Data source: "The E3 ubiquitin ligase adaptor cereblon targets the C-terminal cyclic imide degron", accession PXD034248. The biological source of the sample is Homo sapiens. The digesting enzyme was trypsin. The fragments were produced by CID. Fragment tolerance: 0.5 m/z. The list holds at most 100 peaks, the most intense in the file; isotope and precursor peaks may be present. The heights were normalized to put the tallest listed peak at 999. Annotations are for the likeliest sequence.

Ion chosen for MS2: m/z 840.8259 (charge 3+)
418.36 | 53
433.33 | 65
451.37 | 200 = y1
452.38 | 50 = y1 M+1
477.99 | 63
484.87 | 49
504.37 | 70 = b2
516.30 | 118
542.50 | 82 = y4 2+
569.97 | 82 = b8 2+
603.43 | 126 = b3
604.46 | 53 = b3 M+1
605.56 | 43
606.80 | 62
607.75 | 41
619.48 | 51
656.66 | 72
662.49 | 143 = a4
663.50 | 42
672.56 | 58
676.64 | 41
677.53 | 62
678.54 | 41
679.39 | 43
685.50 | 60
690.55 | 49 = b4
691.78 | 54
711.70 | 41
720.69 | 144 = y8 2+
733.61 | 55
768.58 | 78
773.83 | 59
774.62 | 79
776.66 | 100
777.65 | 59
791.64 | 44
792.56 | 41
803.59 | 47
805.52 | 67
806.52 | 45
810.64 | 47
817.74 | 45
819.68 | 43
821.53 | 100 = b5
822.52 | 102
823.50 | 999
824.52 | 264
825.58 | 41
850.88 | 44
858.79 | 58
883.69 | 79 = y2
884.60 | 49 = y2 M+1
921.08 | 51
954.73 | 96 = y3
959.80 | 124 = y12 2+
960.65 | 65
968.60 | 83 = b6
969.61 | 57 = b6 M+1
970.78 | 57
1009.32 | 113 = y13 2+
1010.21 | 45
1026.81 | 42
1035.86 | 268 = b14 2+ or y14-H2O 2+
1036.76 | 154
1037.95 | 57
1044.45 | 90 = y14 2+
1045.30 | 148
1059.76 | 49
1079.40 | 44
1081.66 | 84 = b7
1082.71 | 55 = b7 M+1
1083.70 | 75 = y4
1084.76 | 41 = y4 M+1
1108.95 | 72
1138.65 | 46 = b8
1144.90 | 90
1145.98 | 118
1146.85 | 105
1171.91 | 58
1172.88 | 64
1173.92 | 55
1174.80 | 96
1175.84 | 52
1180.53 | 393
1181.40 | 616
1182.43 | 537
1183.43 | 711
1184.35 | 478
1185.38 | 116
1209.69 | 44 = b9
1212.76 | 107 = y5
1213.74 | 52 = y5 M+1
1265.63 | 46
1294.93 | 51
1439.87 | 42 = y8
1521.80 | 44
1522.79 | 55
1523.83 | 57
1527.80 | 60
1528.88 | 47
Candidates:
* [TMTpro]-QAVSMFLGAVEEAK[TMTpro]K[TMTpro] 99%
Mods: a TMTpro tag on the N-terminus, a TMTpro tag on K14 and a TMTpro tag on K15; Elemental formula: C95[13C]21H193N21[15N]6O31S; Precursor error: -1.8 ppm; Matched intensity: 25%; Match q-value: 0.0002; Order not fixed by the main ion series: none